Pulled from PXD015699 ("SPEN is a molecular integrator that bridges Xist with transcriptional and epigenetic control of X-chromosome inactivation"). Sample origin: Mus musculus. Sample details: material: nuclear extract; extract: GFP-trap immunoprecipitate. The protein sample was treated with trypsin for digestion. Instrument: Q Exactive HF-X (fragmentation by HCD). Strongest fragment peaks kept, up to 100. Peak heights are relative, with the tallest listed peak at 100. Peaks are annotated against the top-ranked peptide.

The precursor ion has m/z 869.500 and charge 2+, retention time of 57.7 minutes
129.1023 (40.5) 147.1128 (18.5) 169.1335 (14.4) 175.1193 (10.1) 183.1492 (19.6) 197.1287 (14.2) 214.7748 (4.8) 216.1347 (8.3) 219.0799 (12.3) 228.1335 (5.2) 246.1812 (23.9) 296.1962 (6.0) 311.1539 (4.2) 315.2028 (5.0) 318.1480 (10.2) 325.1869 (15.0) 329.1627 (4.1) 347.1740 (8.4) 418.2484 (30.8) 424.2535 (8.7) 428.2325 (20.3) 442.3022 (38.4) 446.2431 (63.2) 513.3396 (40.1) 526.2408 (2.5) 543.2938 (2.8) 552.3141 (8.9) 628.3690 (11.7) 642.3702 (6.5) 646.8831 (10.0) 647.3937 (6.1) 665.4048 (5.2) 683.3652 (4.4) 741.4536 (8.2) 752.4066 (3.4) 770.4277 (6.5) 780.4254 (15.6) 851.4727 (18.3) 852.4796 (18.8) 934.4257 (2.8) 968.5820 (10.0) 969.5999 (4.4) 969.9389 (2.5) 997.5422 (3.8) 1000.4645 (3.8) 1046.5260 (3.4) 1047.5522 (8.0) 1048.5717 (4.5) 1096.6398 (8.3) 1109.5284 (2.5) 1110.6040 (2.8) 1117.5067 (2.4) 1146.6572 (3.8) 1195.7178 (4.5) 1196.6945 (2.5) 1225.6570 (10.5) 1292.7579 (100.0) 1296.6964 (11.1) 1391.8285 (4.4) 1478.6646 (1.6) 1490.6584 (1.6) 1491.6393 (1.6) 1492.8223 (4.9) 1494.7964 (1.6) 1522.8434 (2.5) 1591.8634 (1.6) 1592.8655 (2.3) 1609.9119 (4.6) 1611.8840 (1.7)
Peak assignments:
147.1128,y1 +K
246.1812,y2 +V
442.3022,y4 +PV
513.3396,y5 +A
628.3690,y6 +D
741.4536,y7 +L
968.5820,y9 +VQ
1096.6398,y10 +Q
1195.7178,y11 +V
1292.7579,y12 +P
646.8831,y12^2
1391.8285,y13 +V
1522.8434,y14 +M
1609.9119,y15 +S
216.1347,b2 +KS
347.1740,b3 +M
446.2431,b4 +V
543.2938,b5 +P
642.3702,b6 +V
770.4277,b7 +Q
997.5422,b9 +VQ
1225.6570,b11 +LD
1296.6964,b12 +A
1492.8223,b14 +PV
1591.8634,b15 +V
129.1023,y1-H2O
1592.8655,y15-NH3
329.1627,b3-H2O
428.2325,b4-H2O
752.4066,b7-H2O
851.4727,b8-H2O
852.4796,b8-NH3
418.2484,a4
169.1335,internal-VP-CO
197.1287,internal-VP
219.0799,internal-SM
228.1335,internal-VQ
296.1962,internal-VPV
318.1480,internal-SMV
325.1869,internal-PVQ
424.2535,internal-VPVQ
552.3141,internal-PVQVQ
Ranked matches:
  KSMVPVQVQLDAPVVK: confident
Modifications: none | Molecular formula: C78H136N20O22S | Intensity explained: 83% | Backbone bonds with an ion: 13 of 15 | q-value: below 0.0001 | Organism: Mus musculus | Measured neutral mass: 1736.985 Da | Stretches of unproven order: V8-Q9, P13-V14